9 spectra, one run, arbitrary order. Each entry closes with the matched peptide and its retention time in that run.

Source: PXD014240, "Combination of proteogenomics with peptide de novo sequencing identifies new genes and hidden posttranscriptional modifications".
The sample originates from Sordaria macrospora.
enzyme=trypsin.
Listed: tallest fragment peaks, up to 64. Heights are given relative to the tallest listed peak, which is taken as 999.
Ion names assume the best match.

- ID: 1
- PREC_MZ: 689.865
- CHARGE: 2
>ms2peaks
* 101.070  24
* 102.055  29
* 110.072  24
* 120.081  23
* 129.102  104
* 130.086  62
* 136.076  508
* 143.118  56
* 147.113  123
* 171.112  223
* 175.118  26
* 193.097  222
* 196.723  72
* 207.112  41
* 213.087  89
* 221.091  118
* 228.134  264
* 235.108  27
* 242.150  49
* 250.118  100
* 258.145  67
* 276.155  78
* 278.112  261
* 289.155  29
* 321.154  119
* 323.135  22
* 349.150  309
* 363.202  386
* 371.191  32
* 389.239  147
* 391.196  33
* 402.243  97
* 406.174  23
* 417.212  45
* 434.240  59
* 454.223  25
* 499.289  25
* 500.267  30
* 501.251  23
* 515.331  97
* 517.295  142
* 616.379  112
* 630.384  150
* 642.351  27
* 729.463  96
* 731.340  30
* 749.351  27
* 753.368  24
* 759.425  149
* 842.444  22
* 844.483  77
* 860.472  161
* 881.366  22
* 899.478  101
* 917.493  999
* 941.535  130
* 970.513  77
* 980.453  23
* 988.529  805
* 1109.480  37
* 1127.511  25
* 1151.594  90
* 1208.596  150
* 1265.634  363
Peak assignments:
147.11,y(1) +K
276.16,y(2) +E
389.24,y(3) +L
517.30,y(4) +Q
630.38,y(5) +L
759.43,y(6) +E
860.47,y(7) +T
917.49,y(8) +G
988.53,y(9) +A
1151.59,y(10) +Y
1265.63,y(12) +GG
171.11,b(2) +IG
228.13,b(3) +G
391.20,b(4) +Y
749.35,b(8)
129.10,y(1)-H2O
130.09,y(1)-NH3
258.15,y(2)-H2O
499.29,y(4)-H2O
500.27,y(4)-NH3
899.48,y(8)-H2O
970.51,y(9)-H2O
731.34,b(8)-H2O
143.12,a(2)
363.20,a(4)
193.10,int. GY-CO
207.11,int. YA-CO
221.09,int. GY
235.11,int. YA
242.15,int. LQ
278.11,int. GGY
349.15,int. GGYA
371.19,int. ELQ
101.07,imm(Q)
102.06,imm(E)
136.08,imm(Y)
Best match: IGGYAGTELQLEK
Reliability: 99%
Apparently also in the isolation window: ETQSGTHGTVEPDLTIINR, 3+, precursor 690.02. Ions: y(1) 175.12, y(3) 402.24, y(4) 515.33, y(5) 616.38, y(6) 729.46, y(7) 844.48, y(8) 941.54
RT (min): 43.9

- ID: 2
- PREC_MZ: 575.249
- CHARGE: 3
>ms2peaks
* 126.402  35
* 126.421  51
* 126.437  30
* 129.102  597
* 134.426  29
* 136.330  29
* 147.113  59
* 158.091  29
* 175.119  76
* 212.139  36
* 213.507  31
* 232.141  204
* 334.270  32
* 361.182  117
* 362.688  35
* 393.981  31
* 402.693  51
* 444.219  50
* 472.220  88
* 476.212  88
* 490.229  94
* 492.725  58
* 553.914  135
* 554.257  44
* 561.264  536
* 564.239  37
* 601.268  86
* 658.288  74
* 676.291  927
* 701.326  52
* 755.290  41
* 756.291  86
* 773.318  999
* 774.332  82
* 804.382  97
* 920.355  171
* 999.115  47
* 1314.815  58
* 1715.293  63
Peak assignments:
175.12,y(1) +R
232.14,y(2) +G
361.18,y(3) +E
490.23,y(4) +E
561.26,y(5) +A
676.29,y(6) +D
804.38,y(7) +K
402.69,y(7) 2+
476.21,y(8) 2+ +M(+15.99)
601.27,b(4)
658.29,b(5) +G
773.32,b(6) +D
920.36,b(7) +M(+15.99)
158.09,y(1)-NH3
472.22,y(4)-H2O
756.29,b(6)-NH3
553.91,precursor-CH4SO 3+
Best match: REWEGDM(+15.99)KDAEEGR
Reliability: 99%
RT (min): 4.1

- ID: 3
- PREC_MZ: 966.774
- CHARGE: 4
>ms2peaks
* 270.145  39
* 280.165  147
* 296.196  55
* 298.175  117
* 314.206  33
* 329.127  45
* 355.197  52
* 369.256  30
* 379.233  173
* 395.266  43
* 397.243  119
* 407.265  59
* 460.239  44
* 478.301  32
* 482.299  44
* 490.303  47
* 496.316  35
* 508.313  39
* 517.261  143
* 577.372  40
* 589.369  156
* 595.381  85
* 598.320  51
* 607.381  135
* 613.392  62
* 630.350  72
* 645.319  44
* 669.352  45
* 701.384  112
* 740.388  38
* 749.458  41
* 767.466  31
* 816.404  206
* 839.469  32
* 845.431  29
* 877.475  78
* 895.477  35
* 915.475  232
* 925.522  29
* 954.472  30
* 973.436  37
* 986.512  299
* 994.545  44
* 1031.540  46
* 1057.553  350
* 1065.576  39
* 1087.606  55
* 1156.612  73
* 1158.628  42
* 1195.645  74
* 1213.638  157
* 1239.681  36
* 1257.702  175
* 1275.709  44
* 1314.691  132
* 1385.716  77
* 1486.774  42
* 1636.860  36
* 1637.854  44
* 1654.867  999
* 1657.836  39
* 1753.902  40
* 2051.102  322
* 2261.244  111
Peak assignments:
460.24,y(4)
517.26,y(5) +G
630.35,y(6) +L
701.38,y(7) +A
816.40,y(8) +D
915.48,y(9) +V
986.51,y(10) +A
1057.55,y(11) +A
1156.61,y(12) +V
1213.64,y(13) +G
1314.69,y(14) +T
1385.72,y(15) +A
1486.77,y(16) +T
1654.87,y(18) +PA
1753.90,y(19) +V
877.48,y(19) 2+
2051.10,y(22) +PVT
2261.24,y(24) +PI
314.21,b(3) +IIS
613.39,b(6) +VTV
1158.63,b(12)
1257.70,b(13) +V
355.20,y(3)-H2O
1195.65,y(13)-H2O
598.32,y(13)-H2O 2+
1636.86,y(18)-H2O
1637.85,y(18)-NH3
296.20,b(3)-H2O
395.27,b(4)-H2O
496.32,b(5)-H2O
595.38,b(6)-H2O
767.47,b(8)-H2O
925.52,b(10)-H2O
1239.68,b(13)-H2O
270.15,int. PAT
280.17,int. PVT-H2O
298.18,int. PVT
397.24,int. SVPI
407.27,int. VPIP
508.31,int. PIPVT
607.38,int. PIPVTV
Best match: IISVTVTAGTTNVC(+57.02)SVPIPVTVPATATGVAAVDALGSEPK
Reliability: 99%
RT (min): 100.9

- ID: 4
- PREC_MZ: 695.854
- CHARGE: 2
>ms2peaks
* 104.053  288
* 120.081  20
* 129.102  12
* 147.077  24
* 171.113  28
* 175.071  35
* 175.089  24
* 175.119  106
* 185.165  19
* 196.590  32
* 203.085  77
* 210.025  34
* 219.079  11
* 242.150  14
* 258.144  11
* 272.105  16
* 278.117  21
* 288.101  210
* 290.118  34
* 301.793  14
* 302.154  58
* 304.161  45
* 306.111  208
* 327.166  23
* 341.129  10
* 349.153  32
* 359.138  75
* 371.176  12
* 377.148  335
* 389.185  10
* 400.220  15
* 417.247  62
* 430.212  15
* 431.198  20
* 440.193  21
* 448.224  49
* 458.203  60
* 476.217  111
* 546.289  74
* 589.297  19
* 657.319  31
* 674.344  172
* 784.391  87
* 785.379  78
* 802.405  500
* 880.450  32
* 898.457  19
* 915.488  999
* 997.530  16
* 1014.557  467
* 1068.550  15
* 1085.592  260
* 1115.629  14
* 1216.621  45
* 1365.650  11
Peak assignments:
175.12,y(1) +R
304.16,y(2) +E
417.25,y(3) +L
546.29,y(4) +E
674.34,y(5) +Q
802.41,y(6) +Q
915.49,y(7) +I
1014.56,y(8) +V
1085.59,y(9) +A
175.07,b(2) +SS
306.11,b(3) +M
377.15,b(4) +A
476.22,b(5) +V
589.30,b(6) +I
400.22,y(3)-NH3
657.32,y(5)-NH3
784.39,y(6)-H2O
785.38,y(6)-NH3
898.46,y(7)-NH3
997.53,y(8)-NH3
288.10,b(3)-H2O
359.14,b(4)-H2O
458.20,b(5)-H2O
147.08,a(2)
278.12,a(3)
349.15,a(4)
448.22,a(5)
171.11,int. AV
175.09,int. MA-CO
203.09,int. MA
219.08,int. SM
242.15,int. IQ
272.11,int. SMA-H2O
290.12,int. SMA
302.15,int. MAV
389.19,int. SMAV
104.05,imm(M)
Best match: SSMAVIQQELER
Reliability: 99%
RT (min): 48.1

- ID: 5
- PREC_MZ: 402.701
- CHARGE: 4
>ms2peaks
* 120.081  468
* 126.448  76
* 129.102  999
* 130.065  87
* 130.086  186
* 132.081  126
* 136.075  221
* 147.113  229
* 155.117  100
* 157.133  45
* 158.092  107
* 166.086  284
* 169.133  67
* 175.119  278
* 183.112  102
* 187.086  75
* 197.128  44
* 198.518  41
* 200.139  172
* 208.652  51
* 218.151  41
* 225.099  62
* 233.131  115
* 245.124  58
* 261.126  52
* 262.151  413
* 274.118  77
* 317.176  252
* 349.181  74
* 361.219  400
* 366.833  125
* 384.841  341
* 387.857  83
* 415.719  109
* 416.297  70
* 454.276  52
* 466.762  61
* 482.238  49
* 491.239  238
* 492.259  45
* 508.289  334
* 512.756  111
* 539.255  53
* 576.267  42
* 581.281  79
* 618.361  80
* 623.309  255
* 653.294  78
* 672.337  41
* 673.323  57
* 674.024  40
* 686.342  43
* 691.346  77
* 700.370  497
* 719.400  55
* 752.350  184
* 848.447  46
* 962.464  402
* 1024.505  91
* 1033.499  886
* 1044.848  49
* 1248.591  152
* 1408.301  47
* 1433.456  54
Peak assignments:
175.12,y(1) +R
262.15,y(2) +S
361.22,y(3) +V
508.29,y(4) +F
623.31,y(5) +D
752.35,y(6) +E
1024.51,y(9) +GSK
512.76,y(9) 2+
581.28,y(10) 2+ +H
387.86,y(10) 3+
1248.59,y(11) +S
158.09,y(1)-NH3
245.12,y(2)-NH3
672.34,y(12)-H2O 2+
183.11,b(2)-CH4SO
120.08,imm(F)
Best match: VM(+15.99)LSHGSKEDFVSR
Reliability: 99%
RT (min): 16.1

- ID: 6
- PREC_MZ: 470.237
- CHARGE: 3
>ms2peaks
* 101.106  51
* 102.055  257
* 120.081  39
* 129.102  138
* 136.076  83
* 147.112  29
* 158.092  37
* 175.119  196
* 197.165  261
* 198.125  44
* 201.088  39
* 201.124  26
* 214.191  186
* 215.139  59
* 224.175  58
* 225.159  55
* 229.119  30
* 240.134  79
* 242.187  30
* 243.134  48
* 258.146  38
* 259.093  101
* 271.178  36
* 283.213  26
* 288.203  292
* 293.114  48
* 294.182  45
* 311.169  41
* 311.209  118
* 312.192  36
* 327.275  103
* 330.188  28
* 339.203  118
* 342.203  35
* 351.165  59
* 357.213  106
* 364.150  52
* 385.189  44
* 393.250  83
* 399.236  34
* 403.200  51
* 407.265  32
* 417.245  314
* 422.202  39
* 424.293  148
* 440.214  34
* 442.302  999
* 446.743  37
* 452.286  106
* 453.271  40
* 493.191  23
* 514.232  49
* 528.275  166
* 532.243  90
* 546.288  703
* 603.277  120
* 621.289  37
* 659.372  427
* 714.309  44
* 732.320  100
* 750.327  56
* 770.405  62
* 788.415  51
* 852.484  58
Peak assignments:
175.12,y(1) +R
288.20,y(2) +I
417.25,y(3) +E
546.29,y(4) +E
659.37,y(5) +L
330.19,y(5) 2+
788.42,y(6) +E
258.15,b(2) +EK
621.29,b(5) +YEA
750.33,b(6) +E
158.09,y(1)-NH3
271.18,y(2)-NH3
399.24,y(3)-H2O
528.28,y(4)-H2O
770.41,y(6)-H2O
240.13,b(2)-H2O
403.20,b(3)-H2O
532.24,b(4)-H2O
603.28,b(5)-H2O
732.32,b(6)-H2O
102.06,a(1)
201.09,int. EA
215.14,int. EL-CO
243.13,int. EL
259.09,int. EE
293.11,int. YE
364.15,int. YEA
493.19,int. YEAE
101.11,imm(K)
136.08,imm(Y)
Best match: EKYEAELEEIR
Reliability: 99%
RT (min): 33.7

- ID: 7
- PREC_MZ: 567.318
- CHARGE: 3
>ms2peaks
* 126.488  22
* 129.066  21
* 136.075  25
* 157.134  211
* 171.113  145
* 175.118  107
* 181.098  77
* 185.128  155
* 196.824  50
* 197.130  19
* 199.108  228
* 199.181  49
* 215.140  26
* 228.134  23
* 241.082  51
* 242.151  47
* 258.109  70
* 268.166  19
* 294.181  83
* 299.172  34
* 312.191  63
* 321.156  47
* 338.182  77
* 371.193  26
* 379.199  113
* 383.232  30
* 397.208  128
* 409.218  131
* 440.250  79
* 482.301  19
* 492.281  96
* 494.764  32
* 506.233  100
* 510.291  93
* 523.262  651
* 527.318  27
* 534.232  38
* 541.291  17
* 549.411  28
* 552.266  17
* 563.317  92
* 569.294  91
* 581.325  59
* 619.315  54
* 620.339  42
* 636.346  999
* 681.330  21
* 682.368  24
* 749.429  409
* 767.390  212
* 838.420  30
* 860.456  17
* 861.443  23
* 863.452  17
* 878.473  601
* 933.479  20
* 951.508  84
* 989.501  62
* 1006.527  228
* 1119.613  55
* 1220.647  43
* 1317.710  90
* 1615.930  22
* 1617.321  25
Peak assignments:
175.12,y(1) +R
338.18,y(2) +Y
409.22,y(3) +A
523.26,y(4) +N
636.35,y(5) +L
749.43,y(6) +I
878.47,y(7) +E
1006.53,y(8) +Q
1119.61,y(9) +L
1220.65,y(10) +T
1317.71,y(11) +P
185.13,b(2) +IA
383.23,b(4) +PT
581.33,b(6) +PT
951.51,b(9) +LQE
321.16,y(2)-NH3
506.23,y(4)-NH3
619.32,y(5)-NH3
860.46,y(7)-H2O
861.44,y(7)-NH3
989.50,y(8)-NH3
494.76,y(8)-H2O 2+
563.32,b(6)-H2O
157.13,a(2)
171.11,int. PT-CO
181.10,int. PT-H2O
197.13,int. TL-H2O
199.11,int. PT
215.14,int. TL
228.13,int. LN
242.15,int. LQ
258.11,int. QE
294.18,int. PTL-H2O
299.17,int. LNA
312.19,int. PTL
371.19,int. LQE
397.21,int. PTPT
440.25,int. PTLQ
510.29,int. PTPTL
569.29,int. PTLQE
136.08,imm(Y)
Best match: IAPTPTLQEILNAYR
Reliability: 99%
RT (min): 84.1

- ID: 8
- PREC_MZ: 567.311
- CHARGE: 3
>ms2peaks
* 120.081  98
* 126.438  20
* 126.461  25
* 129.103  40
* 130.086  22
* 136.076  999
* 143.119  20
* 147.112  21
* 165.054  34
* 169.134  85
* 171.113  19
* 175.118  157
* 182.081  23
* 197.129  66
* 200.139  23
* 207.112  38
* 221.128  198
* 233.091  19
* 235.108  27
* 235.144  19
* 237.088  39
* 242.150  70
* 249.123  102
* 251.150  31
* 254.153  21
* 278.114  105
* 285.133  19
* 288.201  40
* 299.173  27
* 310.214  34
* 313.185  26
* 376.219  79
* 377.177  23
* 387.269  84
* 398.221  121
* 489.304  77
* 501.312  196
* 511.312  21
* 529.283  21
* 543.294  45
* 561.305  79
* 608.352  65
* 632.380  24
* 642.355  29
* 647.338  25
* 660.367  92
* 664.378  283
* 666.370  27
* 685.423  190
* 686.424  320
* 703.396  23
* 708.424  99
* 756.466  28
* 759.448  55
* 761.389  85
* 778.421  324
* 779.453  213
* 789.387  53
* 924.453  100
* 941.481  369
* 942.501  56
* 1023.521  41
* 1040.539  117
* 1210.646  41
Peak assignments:
175.12,y(1) +R
288.20,y(2) +L
387.27,y(3) +V
501.31,y(4) +N
664.38,y(5) +Y
778.42,y(6) +N
941.48,y(7) +Y
1040.54,y(8) +V
1210.65,y(10) +AV
249.12,b(2) +TF
561.31,b(5) +IQA
660.37,b(6) +V
759.45,b(7) +V
647.34,y(5)-NH3
761.39,y(6)-NH3
924.45,y(7)-NH3
1023.52,y(8)-NH3
543.29,b(5)-H2O
642.36,b(6)-H2O
221.13,a(2)
171.11,int. AV
242.15,int. IQ
278.11,int. YN
299.17,int. QAV
313.19,int. IQA
377.18,int. VYN
120.08,imm(F)
136.08,imm(Y)
Best match: TFIQAVVYNYNVLR
Reliability: 99%
Apparently also in the isolation window: IHFPLVAYAPVISAAK, 3+, precursor 566.33. Ions: y(1) 147.11, b(2) 251.15, y(4) 376.22, y(5) 489.30, b(5) 608.35, y(7) 685.42
RT (min): 78.0

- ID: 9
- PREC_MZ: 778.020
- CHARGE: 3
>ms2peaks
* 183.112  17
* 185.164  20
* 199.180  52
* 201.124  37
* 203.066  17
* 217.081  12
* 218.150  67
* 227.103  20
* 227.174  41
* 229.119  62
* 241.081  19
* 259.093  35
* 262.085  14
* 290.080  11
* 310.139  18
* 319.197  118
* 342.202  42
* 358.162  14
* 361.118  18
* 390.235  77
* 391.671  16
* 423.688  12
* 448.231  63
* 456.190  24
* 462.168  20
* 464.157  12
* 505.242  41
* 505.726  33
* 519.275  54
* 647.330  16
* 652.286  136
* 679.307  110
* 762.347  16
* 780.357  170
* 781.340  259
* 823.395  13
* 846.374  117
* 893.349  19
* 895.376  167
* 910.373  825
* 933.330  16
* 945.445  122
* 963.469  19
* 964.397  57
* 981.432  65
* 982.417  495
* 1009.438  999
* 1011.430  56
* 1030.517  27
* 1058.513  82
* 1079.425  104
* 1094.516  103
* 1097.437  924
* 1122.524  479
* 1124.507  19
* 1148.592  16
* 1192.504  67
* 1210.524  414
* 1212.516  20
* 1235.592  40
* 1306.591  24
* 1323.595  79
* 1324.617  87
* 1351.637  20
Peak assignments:
218.15,y(2) +AK
319.20,y(3) +T
390.24,y(4) +A
519.28,y(5) +E
679.31,y(6) +C(+57.02)
780.36,y(7) +T
895.38,y(8) +D
982.42,y(9) +S
1097.44,y(10) +D
1210.52,y(11) +L
1323.60,y(12) +I
448.23,b(3) +RYQ
652.29,b(5) +GM(+15.99)
781.34,b(6) +E
910.37,b(7) +E
1009.44,b(8) +V
1122.52,b(9) +I
1235.59,b(10) +L
201.12,y(2)-NH3
762.35,y(7)-H2O
964.40,y(9)-H2O
1079.43,y(10)-H2O
1192.50,y(11)-H2O
1306.59,y(12)-NH3
846.37,b(7)-CH4SO
893.35,b(7)-NH3
945.45,b(8)-CH4SO
199.18,int. IL-CO
203.07,int. DS
217.08,int. DT
227.17,int. IL
229.12,int. EV
241.08,int. EE-H2O
259.09,int. EE
262.09,int. TC(+57.02)
290.08,int. C(+57.02)E
342.20,int. EVI
358.16,int. EEV
361.12,int. C(+57.02)EA
462.17,int. QGM(+15.99)E
Best match: RYQGM(+15.99)EEVILDSDTC(+57.02)EATAK
Reliability: 99%
RT (min): 34.0